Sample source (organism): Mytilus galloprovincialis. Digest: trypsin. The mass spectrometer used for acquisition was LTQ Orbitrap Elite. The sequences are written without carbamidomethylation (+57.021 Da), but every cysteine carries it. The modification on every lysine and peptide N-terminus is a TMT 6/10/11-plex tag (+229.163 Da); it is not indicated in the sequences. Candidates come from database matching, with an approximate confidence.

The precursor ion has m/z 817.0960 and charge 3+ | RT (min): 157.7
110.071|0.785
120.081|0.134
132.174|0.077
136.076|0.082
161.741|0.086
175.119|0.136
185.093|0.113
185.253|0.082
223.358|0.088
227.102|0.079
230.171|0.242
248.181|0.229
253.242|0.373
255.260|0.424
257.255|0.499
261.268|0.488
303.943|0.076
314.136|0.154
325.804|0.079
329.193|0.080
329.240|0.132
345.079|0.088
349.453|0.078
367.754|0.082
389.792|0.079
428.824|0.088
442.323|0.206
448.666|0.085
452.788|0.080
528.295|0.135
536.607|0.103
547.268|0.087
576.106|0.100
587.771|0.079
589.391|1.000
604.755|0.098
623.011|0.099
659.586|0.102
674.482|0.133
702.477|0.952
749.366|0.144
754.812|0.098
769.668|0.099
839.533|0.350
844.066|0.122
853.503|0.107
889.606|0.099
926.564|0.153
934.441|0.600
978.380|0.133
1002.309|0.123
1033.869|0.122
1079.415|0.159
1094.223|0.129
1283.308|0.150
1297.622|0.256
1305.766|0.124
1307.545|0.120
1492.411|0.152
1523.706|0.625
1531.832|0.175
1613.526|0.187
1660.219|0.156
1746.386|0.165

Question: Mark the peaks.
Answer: 175.119 y1 | 329.193 y3 | 547.268 y5 | 749.366 y7 | 934.441 y9 | 1297.622 y12 | 1523.706 y14 | 329.240 b1 | 442.323 b2 | 589.391 b3 | 702.477 b4 | 839.533 b5 | 926.564 b6 | 674.482 a4 | 185.093 internal SP | 227.102 internal PE | 314.136 internal SPE | 110.071 immonium H | 120.081 immonium F | 136.076 immonium Y | 230.171 cleaved tag

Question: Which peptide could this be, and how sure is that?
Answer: VLFLHSPESYINATTMSPGR - 99%

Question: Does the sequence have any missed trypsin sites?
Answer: Count: 0.

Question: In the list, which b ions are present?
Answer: b1, b2, b3, b4, b5 and b6.

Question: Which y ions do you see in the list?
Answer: y1, y3, y5, y7, y9, y12 and y14.

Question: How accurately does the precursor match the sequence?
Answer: Theoretical m/z 817.0964; mass error -0.5 ppm.